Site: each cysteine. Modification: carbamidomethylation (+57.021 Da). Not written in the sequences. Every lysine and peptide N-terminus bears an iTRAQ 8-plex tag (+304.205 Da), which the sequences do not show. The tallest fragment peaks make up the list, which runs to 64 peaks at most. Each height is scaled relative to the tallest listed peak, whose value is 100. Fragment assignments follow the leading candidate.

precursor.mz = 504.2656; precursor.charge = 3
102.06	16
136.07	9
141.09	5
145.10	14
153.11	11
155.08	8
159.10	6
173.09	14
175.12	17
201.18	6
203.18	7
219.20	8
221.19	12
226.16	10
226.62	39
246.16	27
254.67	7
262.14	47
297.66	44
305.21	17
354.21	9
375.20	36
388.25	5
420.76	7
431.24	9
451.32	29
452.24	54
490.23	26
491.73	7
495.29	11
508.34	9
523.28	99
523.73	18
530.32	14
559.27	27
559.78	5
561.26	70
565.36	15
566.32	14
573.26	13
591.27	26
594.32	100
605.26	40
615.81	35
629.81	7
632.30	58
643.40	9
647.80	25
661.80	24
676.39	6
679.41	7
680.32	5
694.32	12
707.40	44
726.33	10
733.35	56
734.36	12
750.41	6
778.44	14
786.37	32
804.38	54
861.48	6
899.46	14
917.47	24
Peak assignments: 175.12 = y1 +R | 246.16 = y2 +A | 375.20 = y3 +E | 490.23 = y4 +D | 561.26 = y5 +A | 632.30 = y6 +A | 733.35 = y7 +T | 804.38 = y8 +A | 917.47 = y9 +L | 452.24 = b1 +M[+15.9949] | 523.28 = b2 +A | 594.32 = b3 +A | 707.40 = b4 +L | 778.44 = b5 +A | 786.37 = y8-H2O | 899.46 = y9-H2O | 530.32 = b3-CH4SO | 861.48 = b6-H2O | 495.29 = a2 | 679.41 = a4 | 145.10 = int(AT-CO) | 155.08 = int(AT-H2O) | 173.09 = int(AT) | 102.06 = Imm-E
Sequences that fit:
1. M[+15.9949]AALATAADEAR (confidence 99%)
Monoisotopic mass: 1509.7764 Da | Precursor error: -0.9 ppm | Intensity explained: 57% | Cleavages seen: 11 of 11 | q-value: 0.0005 | Protein match: Transketolase (PTTT1_LOCUS46362, A0A8J9SVE5) | Residues: 16-27 | Taxon: Phaeodactylum tricornutum | Measured neutral mass: 1509.775 Da | Residues the ladder does not order: none

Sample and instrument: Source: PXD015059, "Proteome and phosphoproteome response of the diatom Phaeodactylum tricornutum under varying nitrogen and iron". Derived from Phaeodactylum tricornutum. Proteolysis: trypsin. The instrument was LTQ Orbitrap Velos.